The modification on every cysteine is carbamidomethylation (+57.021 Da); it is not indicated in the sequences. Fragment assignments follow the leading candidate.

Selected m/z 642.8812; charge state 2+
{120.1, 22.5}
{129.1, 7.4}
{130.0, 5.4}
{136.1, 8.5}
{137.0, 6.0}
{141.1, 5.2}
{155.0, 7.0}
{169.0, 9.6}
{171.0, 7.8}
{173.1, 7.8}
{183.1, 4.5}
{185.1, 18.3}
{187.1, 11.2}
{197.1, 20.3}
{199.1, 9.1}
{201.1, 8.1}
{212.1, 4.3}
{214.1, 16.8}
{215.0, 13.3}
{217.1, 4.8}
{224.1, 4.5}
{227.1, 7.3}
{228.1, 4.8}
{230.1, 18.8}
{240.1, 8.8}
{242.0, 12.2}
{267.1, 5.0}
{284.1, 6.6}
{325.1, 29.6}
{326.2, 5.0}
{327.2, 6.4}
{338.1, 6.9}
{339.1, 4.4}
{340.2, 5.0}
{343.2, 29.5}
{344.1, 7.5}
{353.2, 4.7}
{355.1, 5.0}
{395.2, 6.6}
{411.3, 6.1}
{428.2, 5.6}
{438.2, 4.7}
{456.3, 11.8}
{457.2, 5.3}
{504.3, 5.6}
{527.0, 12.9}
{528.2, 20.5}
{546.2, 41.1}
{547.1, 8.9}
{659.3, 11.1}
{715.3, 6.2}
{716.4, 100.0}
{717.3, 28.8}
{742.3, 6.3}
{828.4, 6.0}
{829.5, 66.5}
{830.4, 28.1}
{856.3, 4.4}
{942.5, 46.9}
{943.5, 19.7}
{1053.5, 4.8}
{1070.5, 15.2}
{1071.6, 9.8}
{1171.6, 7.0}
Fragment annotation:
185.1 y1
546.2 y4
659.3 y5
716.4 y6
829.5 y7
942.5 y8
1070.5 y9
1171.6 y10
343.2 b3
456.3 b4
528.2 y4-H2O
1053.5 y9-NH3
527.0 y9-H2O(2+)
197.1 b2-H2O
325.1 b3-H2O
438.2 b4-H2O
187.1 a2
428.2 a4
136.1 Imm-Y
547.1 y4 isotope
717.3 y6 isotope
830.4 y7 isotope
943.5 y8 isotope
1071.6 y9 isotope
Assignment: ITQLLGLPTYR[Label:13C(6)15N(4)]
Conf.: confident
Formula: C53[13C]6H99N11[15N]4O16 | Precursor mass error: +0.1 ppm | Intensity explained: 65% | Bond coverage: 8 of 10 | From protein: Tubulin-specific chaperone D (TBCD, Q9BTW9) | Protein positions: 969-979 | Taxon: Homo sapiens | Stretches of unproven order: P8-Y10

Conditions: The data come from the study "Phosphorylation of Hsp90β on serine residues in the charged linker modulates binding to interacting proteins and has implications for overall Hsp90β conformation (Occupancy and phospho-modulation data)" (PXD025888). The sample derives from Homo sapiens. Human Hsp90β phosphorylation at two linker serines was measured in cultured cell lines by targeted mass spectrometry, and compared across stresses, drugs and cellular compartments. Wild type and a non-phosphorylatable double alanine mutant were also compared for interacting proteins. Spectra were acquired on Orbitrap Fusion. The fragment scans are low resolution (about ±0.5 m/z).